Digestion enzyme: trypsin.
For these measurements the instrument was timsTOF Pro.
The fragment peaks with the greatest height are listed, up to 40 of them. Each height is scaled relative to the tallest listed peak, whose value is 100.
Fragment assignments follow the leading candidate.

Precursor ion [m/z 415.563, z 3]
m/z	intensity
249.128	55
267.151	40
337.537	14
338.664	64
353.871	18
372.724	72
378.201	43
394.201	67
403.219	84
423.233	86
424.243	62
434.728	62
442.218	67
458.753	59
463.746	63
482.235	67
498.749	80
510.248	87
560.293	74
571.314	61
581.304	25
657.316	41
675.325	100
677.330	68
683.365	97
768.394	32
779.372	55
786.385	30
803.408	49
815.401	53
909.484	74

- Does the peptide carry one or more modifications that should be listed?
  No reportable modification.

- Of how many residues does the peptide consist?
  Peptide length = 10 residues.

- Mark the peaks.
  423.233,y3 +TFR
560.293,y4 +H
675.325,y5 +D
803.408,y6 +K
458.753,y7++ +L
657.316,y5-H2O
786.385,y6-NH3
403.219,b7-NH3++
482.235,int KDHT

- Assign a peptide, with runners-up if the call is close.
  NTILKDHTFR, 99%

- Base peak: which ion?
  The signal at m/z 675.325 is annotated y5: the last 5 residues (DHTFR), charge 1+.